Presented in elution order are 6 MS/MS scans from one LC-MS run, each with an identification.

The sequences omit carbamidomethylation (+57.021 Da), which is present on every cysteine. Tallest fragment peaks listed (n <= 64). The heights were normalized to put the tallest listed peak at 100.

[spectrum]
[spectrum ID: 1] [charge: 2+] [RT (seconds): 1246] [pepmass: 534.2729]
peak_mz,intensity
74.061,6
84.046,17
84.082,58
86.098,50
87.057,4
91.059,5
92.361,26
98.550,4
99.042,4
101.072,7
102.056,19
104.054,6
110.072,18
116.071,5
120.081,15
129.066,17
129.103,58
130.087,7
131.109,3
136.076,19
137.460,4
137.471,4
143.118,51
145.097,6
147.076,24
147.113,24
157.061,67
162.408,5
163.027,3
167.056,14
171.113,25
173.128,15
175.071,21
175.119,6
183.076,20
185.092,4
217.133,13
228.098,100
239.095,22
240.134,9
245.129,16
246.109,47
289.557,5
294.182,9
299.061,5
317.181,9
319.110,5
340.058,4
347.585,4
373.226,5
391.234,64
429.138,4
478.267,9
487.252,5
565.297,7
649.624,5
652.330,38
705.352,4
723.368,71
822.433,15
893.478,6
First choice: SSAVASSSPFK
Chance of being right: 0.99
Other candidates: none
Mass error: +1.6 ppm | Explained intensity: 68% | Bond coverage: 9 of 10
Interpreted peaks:
Imm-K-NH3	84.082
Imm-F	120.081
y_1-H2O	129.103
y_1-NH3	130.087
int AV-CO	143.118
a_2	147.076
y_1	147.113
b_2-H2O	157.061
int AV	171.113
b_2	175.071
int SP	185.092
int PF-CO	217.133
b_3-H2O	228.098
int PF	245.129
b_3	246.109
y_2	294.182
y_3-H2O	373.226
y_3	391.234
y_4	478.267
y_5	565.297
y_6	652.330
y_7-H2O	705.352
y_7	723.368
y_8	822.433
y_9	893.478

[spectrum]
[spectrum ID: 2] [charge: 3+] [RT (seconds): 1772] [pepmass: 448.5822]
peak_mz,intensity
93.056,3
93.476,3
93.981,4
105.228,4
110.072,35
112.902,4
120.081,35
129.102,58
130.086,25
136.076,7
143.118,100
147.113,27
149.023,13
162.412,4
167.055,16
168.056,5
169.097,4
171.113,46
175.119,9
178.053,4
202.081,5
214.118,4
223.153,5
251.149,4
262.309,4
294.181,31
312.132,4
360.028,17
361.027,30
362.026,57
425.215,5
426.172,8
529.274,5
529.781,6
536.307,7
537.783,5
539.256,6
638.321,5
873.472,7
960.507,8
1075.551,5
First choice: VAVNSSHILEFK
Chance of being right: 0.99
Other candidates: none
Mass error: +0.2 ppm | Explained intensity: 68% | Bond coverage: 7 of 11 | Protein: Galectin (LEG3, B5X815) | Position in protein: 232-243
Interpreted peaks:
Imm-H	110.072
Imm-F	120.081
y_1-H2O	129.102
y_1-NH3	130.086
a_2	143.118
y_1	147.113
b_2	171.113
int NS	202.081
int VN	214.118
int HI-CO	223.153
int HI	251.149
y_2	294.181
int SSH	312.132
int SSHI	425.215
int NSSH	426.172
y_9-NH3^2	529.274
y_9-NH3^2 13C	529.781
y_4	536.307
y_9^2	537.783
y_7	873.472
y_8	960.507

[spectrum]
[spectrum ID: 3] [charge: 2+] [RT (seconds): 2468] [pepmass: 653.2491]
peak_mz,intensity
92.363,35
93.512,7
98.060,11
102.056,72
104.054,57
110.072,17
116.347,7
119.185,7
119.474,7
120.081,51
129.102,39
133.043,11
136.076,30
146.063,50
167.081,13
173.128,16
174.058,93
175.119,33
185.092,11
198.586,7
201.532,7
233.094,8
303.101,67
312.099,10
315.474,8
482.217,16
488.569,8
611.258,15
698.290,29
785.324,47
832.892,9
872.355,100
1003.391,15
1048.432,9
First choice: [+42.0106]-MEMSSSECFR
Chance of being right: 0.99
Other candidates: none
Mass error: +0.1 ppm | Explained intensity: 71% | Bond coverage: 8 of 9 | Protein: Zinc finger protein 9 isoform X2 (cnbp, A0A1S3MCG1) | Position in protein: 1-10
Interpreted peaks:
Imm-E	102.056
Imm-M	104.054
Imm-F	120.081
Imm-C(cam)	133.043
a_1	146.063
b_1	174.058
y_1	175.119
b_2	303.101
y_3	482.217
y_4	611.258
y_5	698.290
y_6	785.324
y_7	872.355
y_8	1003.391

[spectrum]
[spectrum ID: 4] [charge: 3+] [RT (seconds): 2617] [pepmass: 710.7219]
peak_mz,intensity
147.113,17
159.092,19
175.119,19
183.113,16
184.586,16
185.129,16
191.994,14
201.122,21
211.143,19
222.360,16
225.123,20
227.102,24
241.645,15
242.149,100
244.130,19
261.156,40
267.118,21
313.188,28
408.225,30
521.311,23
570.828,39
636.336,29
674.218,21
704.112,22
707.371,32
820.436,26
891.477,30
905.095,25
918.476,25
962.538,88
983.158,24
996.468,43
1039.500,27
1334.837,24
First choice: LQAAKDKQDGIAALADLFNK
Chance of being right: 0.99
Other candidates: none
Mass error: -2.0 ppm | Explained intensity: 50% | Bond coverage: 10 of 19 | Protein: Envoplakin (LOC106564908, A0A1S3L7U5) | Position in protein: 576-595
Interpreted peaks:
y_1	147.113
int IA	185.129
b_2-NH3	225.123
b_2	242.149
y_2-NH3	244.130
y_2	261.156
b_3	313.188
y_3	408.225
y_4	521.311
y_5	636.336
y_6	707.371
y_8	891.477
y_9	962.538

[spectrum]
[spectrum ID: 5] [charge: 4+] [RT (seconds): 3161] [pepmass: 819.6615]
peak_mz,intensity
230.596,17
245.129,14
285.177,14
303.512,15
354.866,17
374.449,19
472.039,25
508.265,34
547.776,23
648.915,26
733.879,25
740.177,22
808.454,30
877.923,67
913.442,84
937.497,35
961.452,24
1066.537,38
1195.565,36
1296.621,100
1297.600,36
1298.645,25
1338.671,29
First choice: VSKHPDESTLMLIAAESGLTEEETAKWFR
Chance of being right: 0.90
Other candidates: none
Mass error: -0.3 ppm | Explained intensity: 48% | Bond coverage: 9 of 28
Interpreted peaks:
int LM	245.129
y_3	508.265
b_10^2	547.776
y_12^2	733.879
y_6	808.454
y_7	937.497
y_8	1066.537
y_9	1195.565
y_10	1296.621
b_12	1338.671

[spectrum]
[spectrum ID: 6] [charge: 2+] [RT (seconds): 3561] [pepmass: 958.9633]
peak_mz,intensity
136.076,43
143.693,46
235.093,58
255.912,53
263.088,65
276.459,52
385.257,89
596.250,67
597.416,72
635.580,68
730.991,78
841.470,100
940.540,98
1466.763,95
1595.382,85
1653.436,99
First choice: MMTSPNEWVEDVLPLR
Chance of being right: 0.90
Other candidates: none
Mass error: -2.7 ppm | Explained intensity: 49% | Bond coverage: 6 of 15
Interpreted peaks:
a_2	235.093
b_2	263.088
y_3	385.257
y_5	597.416
y_7	841.470
y_8	940.540
y_12	1466.763

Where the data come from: The analysed material came from Salmo salar. Sample details: material: skin mucus; time: 7 weeks of feeding. Digestion was done with trypsin. Spectra were recorded on Q Exactive using HCD fragmentation.